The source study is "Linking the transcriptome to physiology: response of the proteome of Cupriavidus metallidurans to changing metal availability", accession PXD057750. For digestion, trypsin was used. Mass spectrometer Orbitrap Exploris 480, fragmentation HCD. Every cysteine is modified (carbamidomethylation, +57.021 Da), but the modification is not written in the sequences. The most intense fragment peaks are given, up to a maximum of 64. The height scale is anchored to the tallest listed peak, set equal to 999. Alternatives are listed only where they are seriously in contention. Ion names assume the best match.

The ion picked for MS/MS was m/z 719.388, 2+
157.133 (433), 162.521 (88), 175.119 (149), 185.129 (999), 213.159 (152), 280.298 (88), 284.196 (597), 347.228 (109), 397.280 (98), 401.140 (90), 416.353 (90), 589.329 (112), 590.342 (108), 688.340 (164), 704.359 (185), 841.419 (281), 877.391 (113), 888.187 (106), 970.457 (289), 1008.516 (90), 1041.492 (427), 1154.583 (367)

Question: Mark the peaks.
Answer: 157.133 [a2] | 185.129 [b2] | 213.159 [LV internal] | 284.196 [b3] | 347.228 [y3] | 397.280 [b4] | 589.329 [y5] | 704.359 [y6] | 841.419 [y7] | 970.457 [y8] | 1041.492 [y9] | 1154.583 [y10]

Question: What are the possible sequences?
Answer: ALVIAEHDNQSIK
ID confidence: 99%

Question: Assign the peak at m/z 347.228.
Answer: The peak at m/z 347.228 is the ion y3, which here means the last 3 residues (SIK), charge 1+.

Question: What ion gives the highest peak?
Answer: It is b2 at m/z 185.129: the first 2 residues (AL), charge 1+.

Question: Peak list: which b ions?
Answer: b2, b3 and b4.